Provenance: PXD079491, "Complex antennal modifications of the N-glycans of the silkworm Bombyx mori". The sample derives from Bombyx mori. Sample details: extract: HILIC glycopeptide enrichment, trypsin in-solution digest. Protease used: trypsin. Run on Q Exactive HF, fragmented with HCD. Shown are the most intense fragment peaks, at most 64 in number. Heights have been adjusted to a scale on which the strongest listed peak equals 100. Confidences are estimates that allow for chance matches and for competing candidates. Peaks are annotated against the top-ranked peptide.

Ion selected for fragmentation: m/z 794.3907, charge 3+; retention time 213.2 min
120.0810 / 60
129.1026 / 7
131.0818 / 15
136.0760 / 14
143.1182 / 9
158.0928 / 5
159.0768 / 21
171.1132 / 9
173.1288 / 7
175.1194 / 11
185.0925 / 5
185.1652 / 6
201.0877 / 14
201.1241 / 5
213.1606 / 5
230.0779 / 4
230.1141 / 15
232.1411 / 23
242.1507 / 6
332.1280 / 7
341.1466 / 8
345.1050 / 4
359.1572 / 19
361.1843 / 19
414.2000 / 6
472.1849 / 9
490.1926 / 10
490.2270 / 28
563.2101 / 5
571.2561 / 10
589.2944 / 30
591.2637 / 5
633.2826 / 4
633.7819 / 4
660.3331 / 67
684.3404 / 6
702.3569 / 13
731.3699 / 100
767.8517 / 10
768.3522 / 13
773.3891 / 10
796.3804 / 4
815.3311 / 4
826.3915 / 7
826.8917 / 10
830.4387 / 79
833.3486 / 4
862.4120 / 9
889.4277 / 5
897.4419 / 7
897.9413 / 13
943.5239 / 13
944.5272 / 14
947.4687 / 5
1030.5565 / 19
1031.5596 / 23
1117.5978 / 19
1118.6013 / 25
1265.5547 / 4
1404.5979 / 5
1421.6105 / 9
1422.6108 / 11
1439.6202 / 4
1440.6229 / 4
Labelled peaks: 175.1194 -> y1 | 232.1411 -> y2 | 361.1843 -> y3 | 490.2270 -> y4 | 589.2944 -> y5 | 660.3331 -> y6 | 731.3699 -> y7 | 830.4387 -> y8 | 943.5239 -> y9 | 1030.5565 -> y10 | 1117.5978 -> y11 | 159.0768 -> b2 | 230.1141 -> b3 | 359.1572 -> b4 | 702.3569 -> b7 | 773.3891 -> b8 | 158.0928 -> y1-NH3 | 341.1466 -> b4-H2O | 472.1849 -> b5-H2O | 571.2561 -> b6-H2O | 684.3404 -> b7-H2O | 131.0818 -> a2 | 143.1182 -> internal VA-CO | 171.1132 -> internal VA | 173.1288 -> internal SI-CO | 185.1652 -> internal VL-CO | 201.0877 -> internal AE | 201.1241 -> internal SI | 213.1606 -> internal VL | 230.0779 -> internal DN | 242.1507 -> internal VAA | 332.1280 -> internal AEM | 345.1050 -> internal DDN | 120.0810 -> imm. F | 944.5272 -> y9 M+1 | 1031.5596 -> y10 M+1 | 1118.6013 -> y11 M+1
Leading candidate: SAAEMVLADDNFSSIVAAVEEGR
Chance of being right: 0.99
Mods: none
Elemental formula: C100H161N27O38S
Error: +12.0 ppm
Cleavages seen: 16 of 22
Protein match: Calcium-transporting ATPase (100302733, C7AQP4)
Residues: 729-751
Residues the ladder does not order: S1-A2, M5-L7, D9-F12